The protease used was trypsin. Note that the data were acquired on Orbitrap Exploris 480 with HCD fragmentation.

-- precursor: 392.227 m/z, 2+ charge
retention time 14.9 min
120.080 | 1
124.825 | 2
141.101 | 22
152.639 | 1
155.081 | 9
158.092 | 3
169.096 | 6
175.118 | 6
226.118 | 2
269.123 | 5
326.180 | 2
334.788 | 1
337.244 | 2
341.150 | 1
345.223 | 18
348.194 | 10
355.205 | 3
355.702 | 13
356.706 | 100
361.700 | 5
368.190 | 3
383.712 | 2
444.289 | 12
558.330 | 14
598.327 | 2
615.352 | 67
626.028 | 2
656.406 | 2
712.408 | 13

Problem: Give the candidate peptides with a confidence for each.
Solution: APGNVGLR (prob. 99%)

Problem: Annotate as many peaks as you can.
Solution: 356.706 y7^2; 615.352 y6; 141.101 a2; 345.223 y3; 558.330 y5; 712.408 y7; 444.289 y4; 348.194 y7-NH3^2; 155.081 internal-PG; 175.118 y1; 169.096 b2; 269.123 internal-PGN; 368.190 internal-PGNV; 158.092 y1-NH3; 598.327 y6-NH3; 226.118 b3; 383.712 precursor-NH3^2

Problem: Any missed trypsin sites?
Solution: The peptide contains none.